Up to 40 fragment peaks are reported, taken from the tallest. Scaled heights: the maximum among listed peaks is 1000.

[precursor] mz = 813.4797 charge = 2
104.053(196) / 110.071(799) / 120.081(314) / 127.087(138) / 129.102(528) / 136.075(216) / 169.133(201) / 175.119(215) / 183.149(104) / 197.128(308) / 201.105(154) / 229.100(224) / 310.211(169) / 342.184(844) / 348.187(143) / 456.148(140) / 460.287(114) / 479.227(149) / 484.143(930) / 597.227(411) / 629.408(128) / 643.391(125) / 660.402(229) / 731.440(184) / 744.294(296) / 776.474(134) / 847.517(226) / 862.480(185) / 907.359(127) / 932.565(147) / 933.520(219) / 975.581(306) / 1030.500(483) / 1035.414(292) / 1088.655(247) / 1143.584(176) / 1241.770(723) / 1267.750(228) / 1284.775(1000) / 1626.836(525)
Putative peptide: MPIPVIQAFGILK[+43.0058]R
Reliability: 0.85
Modified residues: carbamylation on K13 | Elemental formula: C76H128N20O17S | Calculated mass: 1624.9487 Da | Error: -2.4 ppm | Intensity explained: 33% | Bonds covered: 7 of 13 | Precursor neutral mass: 1624.945 Da
Explained peaks: 1284.775 [y11], 342.184 [b3], 120.081 [immonium F], 1088.655 [y9], 1267.750 [y11-NH3], 847.517 [y7], 229.100 [b2], 175.119 [y1], 104.053 [immonium M], 310.211 [int(IPV)], 201.105 [a2], 776.474 [y6], 629.408 [y5]

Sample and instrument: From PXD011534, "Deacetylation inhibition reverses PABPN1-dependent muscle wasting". The specimen is from Mus musculus. The study asks how reduced PABPN1 levels cause muscle wasting by comparing proteome and acetylome of mouse muscles expressing shRNA against PABPN1 with control muscles. Acetylated peptides were enriched with anti-acetyl-lysine beads and analysed alongside total proteomes. Peptides were produced with trypsin as the protease. The mass spectrometer used for acquisition was Q Exactive.